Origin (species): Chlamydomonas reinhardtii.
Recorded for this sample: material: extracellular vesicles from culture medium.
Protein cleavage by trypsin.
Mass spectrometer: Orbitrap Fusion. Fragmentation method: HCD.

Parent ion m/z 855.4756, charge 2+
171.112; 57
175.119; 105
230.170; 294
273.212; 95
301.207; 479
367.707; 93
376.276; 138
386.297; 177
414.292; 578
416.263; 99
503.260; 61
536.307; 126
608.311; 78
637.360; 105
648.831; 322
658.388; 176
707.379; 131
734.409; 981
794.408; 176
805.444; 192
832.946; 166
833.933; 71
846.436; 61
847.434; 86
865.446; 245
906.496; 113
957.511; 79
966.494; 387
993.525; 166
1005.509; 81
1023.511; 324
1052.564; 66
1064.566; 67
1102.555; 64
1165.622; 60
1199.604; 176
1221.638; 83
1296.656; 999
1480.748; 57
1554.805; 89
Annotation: int. GI 171.11, y1 175.12, cleaved tag 230.17, a1 273.21, b1 301.21, a2 386.30, b2 414.29, y4 416.26, y12(2+) 648.83, y6 658.39, b8 1052.56, y10 1102.56, y11 1199.60, y12 1296.66
Peptide: [TMT6plex]-AIPPNSQDLEAGIR 99%
Mods: a TMT 6/10/11-plex tag on the N-terminus
Elemental formula: C71[13C]4H125N20[15N]O24
Calculated monoisotopic mass: 1708.9311 Da
Error: +3.2 ppm
Share of listed intensity explained: 47%
Bond coverage: 7 of 13
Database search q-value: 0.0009
Measured neutral mass: 1708.937 Da
Stretches of unproven order: N5-D8, L9-E10, A11-I13